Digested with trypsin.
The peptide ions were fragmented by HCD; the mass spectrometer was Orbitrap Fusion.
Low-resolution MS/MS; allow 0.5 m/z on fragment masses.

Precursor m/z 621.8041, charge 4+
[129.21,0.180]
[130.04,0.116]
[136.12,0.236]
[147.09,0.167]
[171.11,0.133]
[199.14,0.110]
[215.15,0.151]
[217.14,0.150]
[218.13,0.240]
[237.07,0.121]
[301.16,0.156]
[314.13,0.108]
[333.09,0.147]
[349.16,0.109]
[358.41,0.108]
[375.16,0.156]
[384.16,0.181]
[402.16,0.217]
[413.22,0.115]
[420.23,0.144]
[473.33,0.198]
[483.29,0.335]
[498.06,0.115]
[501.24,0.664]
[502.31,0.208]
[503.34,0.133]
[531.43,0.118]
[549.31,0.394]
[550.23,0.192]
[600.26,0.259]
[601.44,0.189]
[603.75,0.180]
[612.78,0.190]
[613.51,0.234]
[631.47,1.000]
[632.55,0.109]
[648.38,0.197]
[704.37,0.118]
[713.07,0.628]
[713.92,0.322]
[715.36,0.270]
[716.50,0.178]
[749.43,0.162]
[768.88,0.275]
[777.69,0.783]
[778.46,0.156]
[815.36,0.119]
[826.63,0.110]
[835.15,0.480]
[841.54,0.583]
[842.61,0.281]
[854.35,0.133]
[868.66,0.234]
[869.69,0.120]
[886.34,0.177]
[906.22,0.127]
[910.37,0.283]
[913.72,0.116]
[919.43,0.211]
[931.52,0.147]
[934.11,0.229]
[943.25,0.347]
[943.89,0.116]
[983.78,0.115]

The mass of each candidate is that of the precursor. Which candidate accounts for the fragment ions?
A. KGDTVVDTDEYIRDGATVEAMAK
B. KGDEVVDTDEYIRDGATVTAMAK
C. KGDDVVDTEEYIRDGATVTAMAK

Answer A: KGDTVVDTDEYIRDGATVEAMAK. Matched b and y ion counts: 24 for A, 7 for B and 6 for C.

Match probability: 99%
Explained peaks: 147.09: y1+, 218.13: y2+, 349.16: y3+, 420.23: y4+, 549.31: y5+, 648.38: y6+, 749.43: y7+, 375.16: y7++, 631.47: y12++, 713.07: y13++, 777.69: y14++, 835.15: y15++, 943.25: y17++, 301.16: b3+, 402.16: b4+, 501.24: b5+, 600.26: b6+, 715.36: b7+, 358.41: b7++, 931.52: b9+, 868.66: b16++, 919.43: b17++, 384.16: b4-H2O+, 483.29: b5-H2O+, 136.12: immonium Y, 502.31: b5+ 13C, 550.23: y5+ 13C